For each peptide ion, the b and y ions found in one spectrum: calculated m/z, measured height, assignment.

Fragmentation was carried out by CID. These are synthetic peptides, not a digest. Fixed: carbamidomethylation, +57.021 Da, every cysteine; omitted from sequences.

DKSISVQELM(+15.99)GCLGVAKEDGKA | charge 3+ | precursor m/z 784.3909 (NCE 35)
m/z=244.129 | rel=4 | id=b2
m/z=275.171 | rel=7 | id=y3
m/z=315.676 | rel=2 | id=b6(2+)
m/z=331.161 | rel=3 | id=b3
m/z=390.198 | rel=3 | id=y4
m/z=409.224 | rel=2 | id=y8(2+)
m/z=437.735 | rel=3 | id=y9(2+)
m/z=444.245 | rel=8 | id=b4
m/z=494.277 | rel=2 | id=y10(2+)
m/z=500.769 | rel=3 | id=b9(2+)
m/z=519.241 | rel=4 | id=y5
m/z=531.277 | rel=2 | id=b5
m/z=574.292 | rel=3 | id=y11(2+)
m/z=602.798 | rel=4 | id=b11(2+)
m/z=630.346 | rel=9 | id=b6
m/z=647.336 | rel=9 | id=y6
m/z=676.321 | rel=7 | id=y13(2+)
m/z=682.813 | rel=5 | id=b12(2+)
m/z=718.373 | rel=17 | id=y7
m/z=732.863 | rel=7 | id=y14(2+)
m/z=739.355 | rel=14 | id=b13(2+)
m/z=758.404 | rel=8 | id=b7
m/z=767.866 | rel=7 | id=b14(2+)
m/z=797.384 | rel=7 | id=y15(2+)
m/z=817.441 | rel=7 | id=y8
m/z=852.918 | rel=10 | id=b16(2+)
m/z=861.413 | rel=15 | id=y16(2+)
m/z=874.463 | rel=19 | id=y9
m/z=887.447 | rel=5 | id=b8
m/z=910.948 | rel=9 | id=y17(2+)
m/z=916.966 | rel=2 | id=b17(2+)
m/z=954.464 | rel=65 | id=y18(2+)
m/z=981.487 | rel=4 | id=b18(2+)
m/z=987.547 | rel=7 | id=y10
m/z=1000.531 | rel=4 | id=b9
m/z=1011.006 | rel=36 | id=y19(2+)
m/z=1039.001 | rel=37 | id=b19(2+)
m/z=1054.522 | rel=100 | id=y20(2+)
m/z=1067.511 | rel=11 | id=b20(2+)
m/z=1131.559 | rel=2 | id=b21(2+)
m/z=1147.578 | rel=3 | id=y11
m/z=1204.599 | rel=6 | id=y12
m/z=1351.634 | rel=2 | id=y13
m/z=1633.792 | rel=2 | id=b15

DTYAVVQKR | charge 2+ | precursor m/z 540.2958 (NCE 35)
m/z=175.119 | rel=8 | id=y1
m/z=217.082 | rel=6 | id=b2
m/z=265.674 | rel=5 | id=y4(2+)
m/z=303.214 | rel=10 | id=y2
m/z=315.208 | rel=8 | id=y5(2+)
m/z=350.727 | rel=16 | id=y6(2+)
m/z=380.145 | rel=19 | id=b3
m/z=431.272 | rel=35 | id=y3
m/z=432.259 | rel=100 | id=y7(2+)
m/z=451.182 | rel=37 | id=b4
m/z=482.782 | rel=65 | id=y8(2+)
m/z=530.341 | rel=84 | id=y4
m/z=550.251 | rel=14 | id=b5
m/z=629.409 | rel=84 | id=y5
m/z=649.319 | rel=5 | id=b6
m/z=700.446 | rel=75 | id=y6
m/z=863.510 | rel=20 | id=y7

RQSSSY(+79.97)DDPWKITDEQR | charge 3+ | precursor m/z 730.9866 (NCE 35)
m/z=285.167 | rel=3 | id=b2
m/z=303.178 | rel=13 | id=y2
m/z=372.199 | rel=2 | id=b3
m/z=381.193 | rel=2 | id=y6(2+)
m/z=432.220 | rel=18 | id=y3
m/z=445.241 | rel=8 | id=y7(2+)
m/z=452.663 | rel=2 | id=b7(2+)
m/z=459.231 | rel=2 | id=b4
m/z=510.177 | rel=2 | id=b8(2+)
m/z=538.280 | rel=4 | id=y8(2+)
m/z=546.263 | rel=2 | id=b5
m/z=547.247 | rel=6 | id=y4
m/z=558.703 | rel=2 | id=b9(2+)
m/z=586.807 | rel=100 | id=y9(2+)
m/z=644.320 | rel=19 | id=y10(2+)
m/z=648.295 | rel=26 | id=y5
m/z=701.833 | rel=2 | id=y11(2+)
m/z=715.790 | rel=8 | id=b11(2+)
m/z=761.379 | rel=29 | id=y6
m/z=772.332 | rel=5 | id=b12(2+)
m/z=789.293 | rel=2 | id=b6
m/z=822.856 | rel=2 | id=b13(2+)
m/z=866.864 | rel=3 | id=y13(2+)
m/z=880.370 | rel=19 | id=b14(2+)
m/z=889.474 | rel=19 | id=y7
m/z=904.320 | rel=26 | id=b7
m/z=910.380 | rel=2 | id=y14(2+)
m/z=944.891 | rel=11 | id=b15(2+)
m/z=953.896 | rel=8 | id=y15(2+)
m/z=1017.926 | rel=2 | id=y16(2+)
m/z=1019.347 | rel=78 | id=b8
m/z=1075.553 | rel=2 | id=y8
m/z=1116.399 | rel=2 | id=b9
m/z=1172.606 | rel=2 | id=y9
m/z=1287.633 | rel=1 | id=y10
m/z=1302.479 | rel=12 | id=b10

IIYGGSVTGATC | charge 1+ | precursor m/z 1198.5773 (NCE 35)
m/z=390.239 | rel=2 | id=b3
m/z=408.155 | rel=1 | id=y4
m/z=504.282 | rel=1 | id=b5
m/z=509.202 | rel=16 | id=y5
m/z=591.314 | rel=4 | id=b6
m/z=608.271 | rel=10 | id=y6
m/z=690.382 | rel=23 | id=b7
m/z=695.303 | rel=6 | id=y7
m/z=752.324 | rel=7 | id=y8
m/z=791.430 | rel=37 | id=b8
m/z=809.346 | rel=33 | id=y9
m/z=848.451 | rel=16 | id=b9
m/z=919.488 | rel=77 | id=b10
m/z=972.409 | rel=100 | id=y10
m/z=1020.536 | rel=68 | id=b11
m/z=1085.493 | rel=2 | id=y11

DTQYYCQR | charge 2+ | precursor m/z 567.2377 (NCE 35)
m/z=175.119 | rel=4 | id=y1
m/z=217.082 | rel=7 | id=b2
m/z=303.178 | rel=13 | id=y2
m/z=313.639 | rel=5 | id=y4(2+)
m/z=345.140 | rel=18 | id=b3
m/z=395.171 | rel=4 | id=y5(2+)
m/z=459.200 | rel=76 | id=y6(2+)
m/z=463.208 | rel=62 | id=y3
m/z=508.204 | rel=51 | id=b4
m/z=509.724 | rel=18 | id=y7(2+)
m/z=626.271 | rel=100 | id=y4
m/z=671.267 | rel=27 | id=b5
m/z=789.335 | rel=93 | id=y5
m/z=831.298 | rel=4 | id=b6
m/z=917.393 | rel=15 | id=y6
m/z=959.356 | rel=5 | id=b7

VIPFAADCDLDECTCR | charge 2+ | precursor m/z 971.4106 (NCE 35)
m/z=596.228 | rel=2 | id=y4
m/z=725.271 | rel=2 | id=y5
m/z=840.297 | rel=3 | id=y6
m/z=865.334 | rel=100 | id=y14(2+)
m/z=953.382 | rel=2 | id=y7
m/z=1068.408 | rel=1 | id=y8
m/z=1102.524 | rel=2 | id=b10
m/z=1217.551 | rel=1 | id=b11
m/z=1228.439 | rel=3 | id=y9
m/z=1343.466 | rel=3 | id=y10
m/z=1346.593 | rel=1 | id=b12
m/z=1414.503 | rel=3 | id=y11
m/z=1485.540 | rel=2 | id=y12

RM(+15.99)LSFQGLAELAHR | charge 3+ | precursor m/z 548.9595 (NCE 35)
m/z=175.119 | rel=9 | id=y1
m/z=248.653 | rel=5 | id=y4(2+)
m/z=304.144 | rel=11 | id=b2
m/z=312.178 | rel=24 | id=y2
m/z=313.174 | rel=7 | id=y5(2+)
m/z=326.168 | rel=4 | id=b5(2+)
m/z=348.693 | rel=27 | id=y6(2+)
m/z=383.215 | rel=55 | id=y3
m/z=390.197 | rel=4 | id=b6(2+)
m/z=405.235 | rel=15 | id=y7(2+)
m/z=417.228 | rel=5 | id=b3
m/z=418.708 | rel=24 | id=b7(2+)
m/z=433.746 | rel=16 | id=y8(2+)
m/z=475.250 | rel=38 | id=b8(2+)
m/z=496.299 | rel=56 | id=y4
m/z=497.775 | rel=22 | id=y9(2+)
m/z=504.260 | rel=15 | id=b4
m/z=510.768 | rel=31 | id=b9(2+)
m/z=575.290 | rel=29 | id=b10(2+)
m/z=614.825 | rel=2 | id=y11(2+)
m/z=625.342 | rel=76 | id=y5
m/z=631.832 | rel=9 | id=b11(2+)
m/z=651.328 | rel=20 | id=b5
m/z=667.350 | rel=4 | id=b12(2+)
m/z=671.367 | rel=4 | id=y12(2+)
m/z=696.379 | rel=100 | id=y6
m/z=735.880 | rel=27 | id=b13(2+)
m/z=744.885 | rel=5 | id=y13(2+)
m/z=779.387 | rel=18 | id=b6
m/z=809.463 | rel=7 | id=y7
m/z=836.408 | rel=51 | id=b7
m/z=866.484 | rel=25 | id=y8
m/z=949.492 | rel=16 | id=b8
m/z=1020.530 | rel=5 | id=b9
m/z=1149.572 | rel=7 | id=b10